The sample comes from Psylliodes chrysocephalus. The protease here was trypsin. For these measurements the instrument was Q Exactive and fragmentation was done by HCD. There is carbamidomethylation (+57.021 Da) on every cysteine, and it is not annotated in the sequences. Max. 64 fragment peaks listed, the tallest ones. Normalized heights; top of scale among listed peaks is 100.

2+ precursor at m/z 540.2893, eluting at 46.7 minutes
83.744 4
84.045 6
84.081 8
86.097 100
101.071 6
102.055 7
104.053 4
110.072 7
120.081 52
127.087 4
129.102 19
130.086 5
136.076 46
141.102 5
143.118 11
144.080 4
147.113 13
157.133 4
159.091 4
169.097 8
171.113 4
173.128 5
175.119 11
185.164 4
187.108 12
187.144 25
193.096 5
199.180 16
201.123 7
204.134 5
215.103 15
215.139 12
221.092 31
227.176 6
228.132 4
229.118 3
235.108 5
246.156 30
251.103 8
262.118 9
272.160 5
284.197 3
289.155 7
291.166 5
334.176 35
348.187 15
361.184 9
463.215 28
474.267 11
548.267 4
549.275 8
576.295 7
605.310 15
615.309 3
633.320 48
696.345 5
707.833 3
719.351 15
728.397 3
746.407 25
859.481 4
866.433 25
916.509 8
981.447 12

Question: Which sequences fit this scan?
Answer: YGLLGLN[+0.9840]GSGK, 0.99

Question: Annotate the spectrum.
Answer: 147.113 y1 | 204.134 y2 | 291.166 y3 | 348.187 y4 | 463.215 y5 | 576.295 y6 | 633.320 y7 | 746.407 y8 | 859.481 y9 | 916.509 y10 | 221.092 b2 | 334.176 b3 | 129.102 y1-H2O | 130.086 y1-NH3 | 187.108 y2-NH3 | 615.309 y7-H2O | 728.397 y8-H2O | 193.096 a2 | 143.118 GL-CO internal | 171.113 GL internal | 199.180 LL-CO internal | 201.123 LN[+0.9840]-CO internal | 227.176 LL internal | 229.118 LN[+0.9840] internal | 284.197 GLL internal | 84.081 imm. K-NH3 | 86.097 imm. L/I | 136.076 imm. Y